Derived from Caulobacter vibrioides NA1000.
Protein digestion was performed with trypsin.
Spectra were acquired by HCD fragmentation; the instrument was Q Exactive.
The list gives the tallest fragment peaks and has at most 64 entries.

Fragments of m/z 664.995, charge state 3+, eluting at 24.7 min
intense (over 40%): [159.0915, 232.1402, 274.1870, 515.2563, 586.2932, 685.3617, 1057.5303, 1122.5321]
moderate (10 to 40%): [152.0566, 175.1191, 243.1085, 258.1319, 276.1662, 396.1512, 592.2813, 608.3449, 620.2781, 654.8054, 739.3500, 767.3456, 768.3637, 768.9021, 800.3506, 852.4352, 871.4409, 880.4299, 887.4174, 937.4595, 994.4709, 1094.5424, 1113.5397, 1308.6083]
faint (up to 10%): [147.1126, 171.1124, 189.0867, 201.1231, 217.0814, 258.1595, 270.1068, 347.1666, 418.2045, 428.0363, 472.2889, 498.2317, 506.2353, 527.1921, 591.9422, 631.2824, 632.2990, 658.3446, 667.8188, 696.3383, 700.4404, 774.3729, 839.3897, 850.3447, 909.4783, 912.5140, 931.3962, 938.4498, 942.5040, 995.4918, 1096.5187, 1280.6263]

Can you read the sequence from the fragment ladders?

The 3+ precursor at m/z 664.995 corresponds to a neutral mass of 1991.963 Da.

From the C-terminus, the y series, with water plus one proton (19.018) as its origin:
y1 175.1191: +156.1013 = R
y2 232.1402: +57.0211 = G
y3 347.1666: +115.0264 = D
y4 418.2045: +71.0379 = A
y5 515.2563: +97.0518 = P
y6 586.2932: +71.0369 = A
y7 685.3617: +99.0685 = V
y8 871.4409: +186.0792 = W
y? 1113.5397: +242.0988 = possibly N + Q (order not shown)
Gap from the last y ion to MH+: 879.43 = an unread stretch

The b series goes from the N-terminus, and its starting value is a proton (1.007):
b? 506.2353: +505.2280 = an unread stretch
b? 620.2781: +114.0428 = N
b? 767.3456: +147.0675 = F
b? 880.4299: +113.0843 = L/I
b? 937.4595: +57.0296 = G
b? 994.4709: +57.0114 = G
b? 1122.5321: +128.0612 = Q
b? 1308.6083: +186.0762 = W

So far the sequence reads [505.2280]NFLGGQWVAPADGR, with masses in place of the unread parts. Mass does not tell L from I, so L stands for either.

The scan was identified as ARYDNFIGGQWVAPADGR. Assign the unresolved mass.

505.2280: ARYD, 505.228 by calculation
Calculated mass 1991.960 Da; observed 1991.963 Da.

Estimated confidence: almost certain
Marked peaks: 586.2932 (y6), 515.2563 (y5), 685.3617 (y7), 159.0915 (immonium W), 1122.5321 (b10), 232.1402 (y2), 767.3456 (b6), 880.4299 (b7), 871.4409 (y8), 258.1319 (y5++), 654.8054 (b11++), 175.1191 (y1), 994.4709 (b9), 592.2813 (a5), 620.2781 (b5), 1094.5424 (a10), 1113.5397 (y11), 739.3500 (a6), 937.4595 (b8), 852.4352 (a7), 1308.6083 (b11), 243.1085 (internal GGQ), 506.2353 (b4), 418.2045 (y4), 1096.5187 (y11-NH3), 171.1124 (internal IG), 347.1666 (y3), 498.2317 (y5-NH3)